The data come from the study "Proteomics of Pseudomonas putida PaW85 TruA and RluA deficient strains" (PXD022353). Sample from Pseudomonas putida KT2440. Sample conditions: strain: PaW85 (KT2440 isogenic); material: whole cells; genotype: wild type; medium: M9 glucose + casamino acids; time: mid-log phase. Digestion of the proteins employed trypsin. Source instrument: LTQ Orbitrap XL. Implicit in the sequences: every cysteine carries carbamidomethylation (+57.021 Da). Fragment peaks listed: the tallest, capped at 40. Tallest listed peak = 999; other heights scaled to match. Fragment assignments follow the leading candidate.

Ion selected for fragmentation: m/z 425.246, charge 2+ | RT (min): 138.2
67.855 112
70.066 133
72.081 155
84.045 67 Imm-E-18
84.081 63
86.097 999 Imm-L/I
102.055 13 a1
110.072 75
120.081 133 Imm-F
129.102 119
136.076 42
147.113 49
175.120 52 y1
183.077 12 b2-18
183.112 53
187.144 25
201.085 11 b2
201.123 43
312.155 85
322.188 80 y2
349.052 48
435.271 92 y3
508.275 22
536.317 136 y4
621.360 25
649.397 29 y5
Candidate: EALTLFR
Chance of being right: 0.99
Modifications: none; Calculated monoisotopic mass: 848.4756 Da; Bonds covered: 5 of 6; Protein match: Pseudouridine synthase (rluC, A0A140FW35); Organism: Pseudomonas putida